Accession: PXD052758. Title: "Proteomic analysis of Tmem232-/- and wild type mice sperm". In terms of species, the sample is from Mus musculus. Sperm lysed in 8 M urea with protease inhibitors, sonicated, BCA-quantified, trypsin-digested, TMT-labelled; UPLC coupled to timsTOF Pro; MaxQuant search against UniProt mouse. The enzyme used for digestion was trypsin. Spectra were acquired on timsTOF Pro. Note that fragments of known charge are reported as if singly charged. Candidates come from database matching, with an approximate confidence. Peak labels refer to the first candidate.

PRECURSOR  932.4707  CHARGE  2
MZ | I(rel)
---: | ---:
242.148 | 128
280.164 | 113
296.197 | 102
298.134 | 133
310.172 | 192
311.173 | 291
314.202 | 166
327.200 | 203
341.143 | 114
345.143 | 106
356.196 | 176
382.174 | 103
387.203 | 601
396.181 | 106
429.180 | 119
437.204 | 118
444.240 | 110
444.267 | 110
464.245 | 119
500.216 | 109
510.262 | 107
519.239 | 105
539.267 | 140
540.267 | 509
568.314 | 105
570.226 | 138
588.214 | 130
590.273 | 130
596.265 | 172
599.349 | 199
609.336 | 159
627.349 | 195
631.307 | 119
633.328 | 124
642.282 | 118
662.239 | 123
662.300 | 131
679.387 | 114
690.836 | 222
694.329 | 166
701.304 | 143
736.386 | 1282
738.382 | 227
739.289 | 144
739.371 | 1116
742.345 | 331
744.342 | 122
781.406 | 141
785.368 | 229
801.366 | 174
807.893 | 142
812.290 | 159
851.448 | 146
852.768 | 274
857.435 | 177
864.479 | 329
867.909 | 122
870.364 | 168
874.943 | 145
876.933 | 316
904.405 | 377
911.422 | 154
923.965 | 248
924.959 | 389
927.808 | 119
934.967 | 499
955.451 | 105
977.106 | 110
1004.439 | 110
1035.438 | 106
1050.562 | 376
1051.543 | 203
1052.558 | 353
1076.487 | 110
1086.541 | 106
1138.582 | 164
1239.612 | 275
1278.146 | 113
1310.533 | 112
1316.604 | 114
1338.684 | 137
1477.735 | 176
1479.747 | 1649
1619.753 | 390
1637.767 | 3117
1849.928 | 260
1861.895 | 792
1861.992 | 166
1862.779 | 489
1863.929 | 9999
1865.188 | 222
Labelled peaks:
310.172	y2+
387.203	b3+
540.267	y4+
633.328	y10++
690.836	y11++
736.386	y6+
739.371	y12++
864.479	y7+
923.965	precursor-NH3++
1050.562	y8+
1477.735	y12+
1619.753	y13-H2O+
1637.767	y13+
1863.929	precursor+
Leading candidate: LLC[Carbamidomethyl]PDNTWKPVTEYK (prob. 99%)
PTMs: carbamidomethylation on C3
Molecular formula: C85H130N20O25S
Theoretical neutral mass: 1862.9237 Da
Share of listed intensity explained: 55%
Bonds covered: 9 of 14
Taxon: Mus musculus
Measured neutral mass: 1862.927 Da
Residues the ladder does not order: N6-T7, P10-V11, T12-E13, Y14-K15